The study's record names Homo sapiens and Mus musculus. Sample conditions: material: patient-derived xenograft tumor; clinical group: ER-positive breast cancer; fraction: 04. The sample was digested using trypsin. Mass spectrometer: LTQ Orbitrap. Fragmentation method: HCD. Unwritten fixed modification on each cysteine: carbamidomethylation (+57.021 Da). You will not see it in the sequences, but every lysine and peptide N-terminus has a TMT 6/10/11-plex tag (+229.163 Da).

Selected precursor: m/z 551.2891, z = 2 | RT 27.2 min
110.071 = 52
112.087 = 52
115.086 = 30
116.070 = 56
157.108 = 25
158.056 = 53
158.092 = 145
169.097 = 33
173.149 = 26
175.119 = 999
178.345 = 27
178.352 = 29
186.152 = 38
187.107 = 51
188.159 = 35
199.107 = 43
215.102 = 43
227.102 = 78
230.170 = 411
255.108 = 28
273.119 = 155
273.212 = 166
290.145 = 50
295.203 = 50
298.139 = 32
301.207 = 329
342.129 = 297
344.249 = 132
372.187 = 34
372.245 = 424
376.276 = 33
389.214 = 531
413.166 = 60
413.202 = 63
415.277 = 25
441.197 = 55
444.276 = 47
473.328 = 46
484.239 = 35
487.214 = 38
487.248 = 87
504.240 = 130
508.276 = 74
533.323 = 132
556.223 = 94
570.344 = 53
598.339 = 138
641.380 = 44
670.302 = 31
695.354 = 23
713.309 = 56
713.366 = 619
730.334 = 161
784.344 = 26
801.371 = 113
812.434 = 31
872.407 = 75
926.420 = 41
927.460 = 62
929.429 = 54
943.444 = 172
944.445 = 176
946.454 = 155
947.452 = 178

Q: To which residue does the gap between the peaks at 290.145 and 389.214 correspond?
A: That is a gap of 99.069, so it matches valine (V) (residue mass 99.068).

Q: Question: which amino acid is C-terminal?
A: R, arginine.

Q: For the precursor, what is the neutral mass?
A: 1100.564 Da, which is the difference m/z − 1.00728 multiplied by 2.

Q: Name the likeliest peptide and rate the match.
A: AAPEDVDR
Probability: 0.99

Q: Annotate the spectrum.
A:
112.087  imm. R-NH3
157.108  y_1-H2O
158.092  y_1-NH3
169.097  internal AP
175.119  y_1
187.107  internal DV-CO
199.107  internal PE-CO
215.102  internal DV
227.102  internal PE
230.170  intact tag
273.119  y_2-NH3
273.212  a_1
290.145  y_2
298.139  internal APE
301.207  b_1
342.129  internal PED
344.249  a_2
372.187  y_3-NH3
372.245  b_2
389.214  y_3
413.166  internal APED
441.197  internal PEDV
487.214  y_4-NH3
504.240  y_4
556.223  internal PEDVD
570.344  a_4
598.339  b_4
695.354  b_5-H2O
713.309  y_6-NH3
713.366  b_5
730.334  y_6
784.344  y_7-NH3
801.371  y_7
812.434  b_6
927.460  b_7

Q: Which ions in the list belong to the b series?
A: b1, b2, b4, b5, b6 and b7.

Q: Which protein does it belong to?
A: Dedicator of cytokinesis protein 6 (DOCK6, Q96HP0, Homo sapiens), residues 210 to 217; the same sequence is also encoded elsewhere (other genes: 2).

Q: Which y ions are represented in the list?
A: y1, y2, y3, y4, y6 and y7.

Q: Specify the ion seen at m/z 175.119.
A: m/z 175.119 is labelled y_1, which refers to the last residue (R), charge 1+.